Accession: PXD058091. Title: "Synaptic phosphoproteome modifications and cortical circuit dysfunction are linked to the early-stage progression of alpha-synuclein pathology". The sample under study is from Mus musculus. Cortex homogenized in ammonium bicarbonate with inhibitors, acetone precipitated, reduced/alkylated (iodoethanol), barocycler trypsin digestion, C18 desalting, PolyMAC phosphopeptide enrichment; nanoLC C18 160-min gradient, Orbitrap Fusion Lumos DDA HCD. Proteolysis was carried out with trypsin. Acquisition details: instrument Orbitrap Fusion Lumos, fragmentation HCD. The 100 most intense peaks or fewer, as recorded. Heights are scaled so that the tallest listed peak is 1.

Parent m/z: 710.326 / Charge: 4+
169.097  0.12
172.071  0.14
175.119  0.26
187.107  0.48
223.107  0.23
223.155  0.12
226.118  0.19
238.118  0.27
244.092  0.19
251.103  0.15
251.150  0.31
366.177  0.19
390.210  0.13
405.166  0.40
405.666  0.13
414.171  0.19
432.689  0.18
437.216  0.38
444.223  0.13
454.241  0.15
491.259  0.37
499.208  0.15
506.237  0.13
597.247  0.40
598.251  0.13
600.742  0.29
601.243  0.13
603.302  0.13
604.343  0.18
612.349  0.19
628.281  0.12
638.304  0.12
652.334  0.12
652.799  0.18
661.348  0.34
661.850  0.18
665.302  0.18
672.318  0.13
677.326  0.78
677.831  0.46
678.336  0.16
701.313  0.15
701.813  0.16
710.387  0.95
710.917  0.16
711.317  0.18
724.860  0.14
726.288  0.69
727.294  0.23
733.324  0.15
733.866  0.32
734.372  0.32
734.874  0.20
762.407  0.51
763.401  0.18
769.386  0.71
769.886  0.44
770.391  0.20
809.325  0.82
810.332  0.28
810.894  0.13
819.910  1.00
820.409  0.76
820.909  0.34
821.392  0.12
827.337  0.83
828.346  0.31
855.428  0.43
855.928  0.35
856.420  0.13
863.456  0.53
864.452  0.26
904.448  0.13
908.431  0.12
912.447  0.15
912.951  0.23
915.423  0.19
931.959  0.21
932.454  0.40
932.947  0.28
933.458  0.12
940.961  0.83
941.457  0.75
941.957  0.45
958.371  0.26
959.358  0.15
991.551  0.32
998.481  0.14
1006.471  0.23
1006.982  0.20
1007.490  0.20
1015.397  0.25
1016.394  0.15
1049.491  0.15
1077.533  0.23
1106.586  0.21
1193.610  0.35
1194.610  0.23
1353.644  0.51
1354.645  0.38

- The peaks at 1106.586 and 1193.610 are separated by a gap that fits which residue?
  Observed 87.024, residue mass 87.032, matched to serine (S).

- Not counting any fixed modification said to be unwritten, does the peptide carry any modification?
  Yes, the following: carbamidomethylation on C5 and carbamidomethylation on C15.

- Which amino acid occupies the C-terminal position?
  R (arginine).

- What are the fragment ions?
  int GN	172.071
y1+	175.119
a2+	223.155
b2+	251.150
b3+	366.177
y3+	390.210
b7-H2O++	405.166
b7-H2O++ isotope	405.666
b7++	414.171
b4+	437.216
y4+	491.259
b5+	597.247
b5+ isotope	598.251
b11++	600.742
b11++ isotope	601.243
y5+	604.343
y12++	677.326
y12++ isotope	677.831
y12++ 2nd isotope	678.336
y13-H2O++	724.860
b6+	726.288
b6+ isotope	727.294
y13++	733.866
y13++ isotope	734.372
y13++ 2nd isotope	734.874
y7+	762.407
y14++	769.386
y14++ isotope	769.886
y14++ 2nd isotope	770.391
b7-H2O+	809.325
b7-H2O+ isotope	810.332
y15++	819.910
y15++ isotope	820.409
y15++ 2nd isotope	820.909
b7+	827.337
b7+ isotope	828.346
y16++	855.428
y16++ isotope	855.928
y8+	863.456
y8+ isotope	864.452
y17++	912.447
y17++ isotope	912.951
y18-H2O++	931.959
y18-NH3++	932.454
y18-NH3++ isotope	932.947
y18++	940.961
y18++ isotope	941.457
y18++ 2nd isotope	941.957
b8+	958.371
y9+	991.551
y19++	1006.471
b9+	1015.397
b9+ isotope	1016.394
y10+	1106.586
y11+	1193.610
y11+ isotope	1194.610
y12+	1353.644
y12+ isotope	1354.645

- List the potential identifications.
  HLDAC(+57.02)ETMGNATAIC(+57.02)SDKTGTLTTNR (near certain, 99%)

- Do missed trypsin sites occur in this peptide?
  1 found, after K18.

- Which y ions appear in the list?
  y1, y3, y4, y5, y7, y8, y9, y10, y11, y12, y13, y14, y15, y16, y17, y18 and y19.